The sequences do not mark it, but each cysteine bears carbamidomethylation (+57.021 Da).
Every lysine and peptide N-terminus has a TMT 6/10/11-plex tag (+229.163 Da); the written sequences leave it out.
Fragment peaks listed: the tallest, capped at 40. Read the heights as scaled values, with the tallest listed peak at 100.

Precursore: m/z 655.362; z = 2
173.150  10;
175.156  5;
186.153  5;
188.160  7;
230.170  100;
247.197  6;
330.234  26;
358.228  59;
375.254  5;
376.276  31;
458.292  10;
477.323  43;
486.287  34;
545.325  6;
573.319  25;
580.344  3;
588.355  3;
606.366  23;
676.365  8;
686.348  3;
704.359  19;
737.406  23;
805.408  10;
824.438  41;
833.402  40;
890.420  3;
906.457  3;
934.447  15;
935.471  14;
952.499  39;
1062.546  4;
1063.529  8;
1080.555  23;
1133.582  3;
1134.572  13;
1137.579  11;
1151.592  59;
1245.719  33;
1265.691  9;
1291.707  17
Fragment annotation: 230.170 (tag ion), 330.234 (a1), 358.228 (b1), 376.276 (y1), 458.292 (a2), 477.323 (y2), 486.287 (b2), 545.325 (a3), 573.319 (b3), 588.355 (y3-H2O), 606.366 (y3), 676.365 (a4), 686.348 (b4-H2O), 704.359 (b4), 737.406 (y4), 805.408 (a5), 824.438 (y5), 833.402 (b5), 906.457 (a6), 934.447 (b6), 935.471 (y6-NH3), 952.499 (y6)
Best hit: QQSMETK (confidence 99%)
Modified residues: only the fixed ones | Formula: C49[13C]8H98N12[15N]2O18S | Theoretical neutral mass: 1308.7113 Da | Cleavages seen: 6 of 6 | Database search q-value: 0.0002 | Neutral mass: 1308.709 Da

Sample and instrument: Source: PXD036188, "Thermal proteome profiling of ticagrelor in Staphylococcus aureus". In terms of species, the sample is from Staphylococcus aureus. Sample details: tmt mix: ticagrelor doses and temperatures (2D thermal proteome profiling). The proteins were cleaved with trypsin. Instrument for these spectra: Q Exactive.